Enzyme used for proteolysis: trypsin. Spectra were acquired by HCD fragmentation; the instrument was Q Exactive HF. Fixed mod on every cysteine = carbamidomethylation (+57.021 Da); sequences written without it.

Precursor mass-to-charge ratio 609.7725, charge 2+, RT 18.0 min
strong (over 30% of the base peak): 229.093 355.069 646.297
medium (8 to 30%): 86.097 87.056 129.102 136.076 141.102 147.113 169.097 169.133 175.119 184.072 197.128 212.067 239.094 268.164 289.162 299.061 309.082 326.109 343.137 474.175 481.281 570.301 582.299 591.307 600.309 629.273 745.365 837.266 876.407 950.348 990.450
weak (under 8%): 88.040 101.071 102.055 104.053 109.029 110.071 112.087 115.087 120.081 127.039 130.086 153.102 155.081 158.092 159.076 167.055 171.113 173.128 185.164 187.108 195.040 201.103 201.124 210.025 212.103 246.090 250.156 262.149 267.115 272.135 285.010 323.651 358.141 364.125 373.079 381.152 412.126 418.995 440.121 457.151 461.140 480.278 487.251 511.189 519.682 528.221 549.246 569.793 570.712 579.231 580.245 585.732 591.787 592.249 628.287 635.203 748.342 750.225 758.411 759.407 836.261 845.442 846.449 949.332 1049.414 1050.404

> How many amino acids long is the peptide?
Residue count: 10.

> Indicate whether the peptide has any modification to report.
None.

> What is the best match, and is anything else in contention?
NNNMVPMENR (99%)

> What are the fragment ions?
87.056 a1
102.055 imm. E
104.053 imm. M
112.087 imm. R-NH3
158.092 y1-NH3
175.119 y1
212.067 b2-NH3
229.093 b2
272.135 y2-NH3
289.162 y2
323.651 y5^2
326.109 b3-NH3
343.137 b3
358.141 internal PME
457.151 b4-NH3
474.175 b4
549.246 y4
628.287 y5-H2O
629.273 y5-NH3
646.297 y5
745.365 y6
876.407 y7
990.450 y8

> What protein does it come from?
Parasitophorous vacuolar protein 1 (PF3D7_1129100, Q8II72), residues 224 to 233.